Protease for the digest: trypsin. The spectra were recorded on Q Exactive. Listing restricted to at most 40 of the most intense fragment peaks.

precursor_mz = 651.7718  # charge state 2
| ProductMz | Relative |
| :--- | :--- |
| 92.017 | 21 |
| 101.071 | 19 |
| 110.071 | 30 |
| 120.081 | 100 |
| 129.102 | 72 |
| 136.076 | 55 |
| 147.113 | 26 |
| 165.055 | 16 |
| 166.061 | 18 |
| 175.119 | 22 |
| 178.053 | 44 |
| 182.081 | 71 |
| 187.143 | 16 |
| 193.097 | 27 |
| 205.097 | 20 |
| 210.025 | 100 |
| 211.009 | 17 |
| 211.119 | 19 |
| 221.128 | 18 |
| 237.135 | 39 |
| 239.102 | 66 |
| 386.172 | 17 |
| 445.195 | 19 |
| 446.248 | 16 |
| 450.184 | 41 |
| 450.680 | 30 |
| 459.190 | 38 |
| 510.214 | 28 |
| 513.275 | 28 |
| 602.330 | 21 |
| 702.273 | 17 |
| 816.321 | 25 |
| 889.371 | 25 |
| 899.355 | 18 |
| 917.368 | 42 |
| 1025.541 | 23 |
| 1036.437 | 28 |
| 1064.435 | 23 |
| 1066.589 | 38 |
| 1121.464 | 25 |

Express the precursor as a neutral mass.
1301.529 Da; that is (m/z − 1.00728) times 2.

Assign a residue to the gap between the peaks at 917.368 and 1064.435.
The gap is 147.067, which matches phenylalanine (F), residue mass 147.068.

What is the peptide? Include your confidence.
{"ARC(+57.02)GPC(+57.02)NTFGY": "99%"}

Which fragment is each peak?
- 182.081: y1
- 239.102: y2
- 386.172: y3
- 445.195: b4
- 702.273: b6
- 816.321: b7
- 917.368: b8
- 459.190: b8^2
- 1064.435: b9
- 1121.464: b10
- 211.119: b2-NH3
- 899.355: b8-H2O
- 450.184: b8-H2O^2
- 450.680: b8-NH3^2
- 889.371: a8
- 1036.437: a9
- 205.097: internal FG
- 120.081: imm(F)
- 136.076: imm(Y)

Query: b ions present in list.
b4, b6, b7, b8, b9 and b10.

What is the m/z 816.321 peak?
At m/z 816.321 the ion is b7, which denotes the first 7 residues (ARCGPCN), charge 1+.